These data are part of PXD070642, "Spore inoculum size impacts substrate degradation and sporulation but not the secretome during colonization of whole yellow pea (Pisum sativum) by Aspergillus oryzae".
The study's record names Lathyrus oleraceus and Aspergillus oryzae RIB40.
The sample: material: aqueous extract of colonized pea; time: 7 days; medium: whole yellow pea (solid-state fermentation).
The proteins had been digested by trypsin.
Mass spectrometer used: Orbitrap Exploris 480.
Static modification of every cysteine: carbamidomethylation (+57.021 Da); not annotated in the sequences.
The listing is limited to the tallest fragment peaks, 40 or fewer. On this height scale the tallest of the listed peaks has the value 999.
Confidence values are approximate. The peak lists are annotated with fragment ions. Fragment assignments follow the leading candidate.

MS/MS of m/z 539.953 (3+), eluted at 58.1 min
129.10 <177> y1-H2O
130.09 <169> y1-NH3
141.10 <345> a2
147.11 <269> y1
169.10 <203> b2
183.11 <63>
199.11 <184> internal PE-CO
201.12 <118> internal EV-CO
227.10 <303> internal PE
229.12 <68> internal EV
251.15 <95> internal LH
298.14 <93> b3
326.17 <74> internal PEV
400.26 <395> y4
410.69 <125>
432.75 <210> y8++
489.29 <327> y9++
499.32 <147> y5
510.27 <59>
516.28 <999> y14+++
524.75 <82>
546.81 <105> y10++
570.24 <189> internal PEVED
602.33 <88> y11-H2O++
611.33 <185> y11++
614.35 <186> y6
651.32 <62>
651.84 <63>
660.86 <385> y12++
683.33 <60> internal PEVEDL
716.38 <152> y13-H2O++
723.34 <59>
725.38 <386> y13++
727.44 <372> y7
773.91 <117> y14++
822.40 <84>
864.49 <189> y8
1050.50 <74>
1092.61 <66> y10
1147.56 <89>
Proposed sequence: APEVEDLHLDVPGVK
P(correct): 0.99
Modified residues: none
Molecular formula: C72H116N18O24
Theoretical neutral mass: 1616.8410 Da
Matched intensity: 90%
Backbone bonds with an ion: 12 of 14
Protein match: Glutathione reductase (AO090005001092, Q2UQV0)
Species: Aspergillus oryzae
Observed mass: 1616.837 Da
Order not shown by the fragments: P12-V14